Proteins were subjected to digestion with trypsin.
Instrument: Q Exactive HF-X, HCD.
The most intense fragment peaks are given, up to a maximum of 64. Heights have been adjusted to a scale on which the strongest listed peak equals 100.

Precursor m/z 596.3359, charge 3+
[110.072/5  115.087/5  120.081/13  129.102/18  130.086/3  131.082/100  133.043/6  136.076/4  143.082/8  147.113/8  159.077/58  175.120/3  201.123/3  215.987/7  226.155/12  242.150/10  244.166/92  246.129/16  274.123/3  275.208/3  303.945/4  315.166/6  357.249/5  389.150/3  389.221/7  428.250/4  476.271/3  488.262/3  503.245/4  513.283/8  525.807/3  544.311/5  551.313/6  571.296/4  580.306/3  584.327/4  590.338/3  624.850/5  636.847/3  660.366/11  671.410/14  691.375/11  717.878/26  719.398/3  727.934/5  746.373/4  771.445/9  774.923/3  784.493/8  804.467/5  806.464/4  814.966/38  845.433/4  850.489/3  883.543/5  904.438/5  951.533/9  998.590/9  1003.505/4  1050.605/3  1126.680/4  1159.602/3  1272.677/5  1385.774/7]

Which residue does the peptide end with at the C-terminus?
K, lysine.

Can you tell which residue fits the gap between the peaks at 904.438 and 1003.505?
The match is valine (V): gap 99.067, residue mass 99.068.

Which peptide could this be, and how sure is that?
SASSTNLKDVLSNLIPK, probability 99%

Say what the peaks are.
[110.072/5 [?]  115.087/5 [?]  120.081/13 [?]  129.102/18 [y1-18]  130.086/3 [y1-17]  131.082/100 [a2]  133.043/6 [?]  136.076/4 [?]  143.082/8 [?]  147.113/8 [y1]  159.077/58 [b2]  175.120/3 [?]  201.123/3 [internal LS]  215.987/7 [?]  226.155/12 [y2-18]  242.150/10 [?]  244.166/92 [y2]  246.129/16 [?]  274.123/3 [?]  275.208/3 [?]  303.945/4 [?]  315.166/6 [internal LSN]  357.249/5 [y3]  389.150/3 [?]  389.221/7 [?]  428.250/4 [internal LSNL]  476.271/3 [?]  488.262/3 [?]  503.245/4 [?]  513.283/8 [?]  525.807/3 [?]  544.311/5 [?]  551.313/6 [?]  571.296/4 [?]  580.306/3 [?]  584.327/4 [?]  590.338/3 [precursor-18^3+]  624.850/5 [?]  636.847/3 [?]  660.366/11 [?]  671.410/14 [y6]  691.375/11 [?]  717.878/26 [?]  719.398/3 [?]  727.934/5 [y13^2+]  746.373/4 [?]  771.445/9 [y14^2+]  774.923/3 [?]  784.493/8 [y7]  804.467/5 [?]  806.464/4 [?]  814.966/38 [y15^2+]  845.433/4 [?]  850.489/3 [y16^2+]  883.543/5 [?]  904.438/5 [b9]  951.533/9 [?]  998.590/9 [y9]  1003.505/4 [b10]  1050.605/3 [?]  1126.680/4 [y10]  1159.602/3 [?]  1272.677/5 [?]  1385.774/7 [?]]

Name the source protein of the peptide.
Citrate synthase, mitochondrial (Cs, Q9CZU6), residues 27 to 43.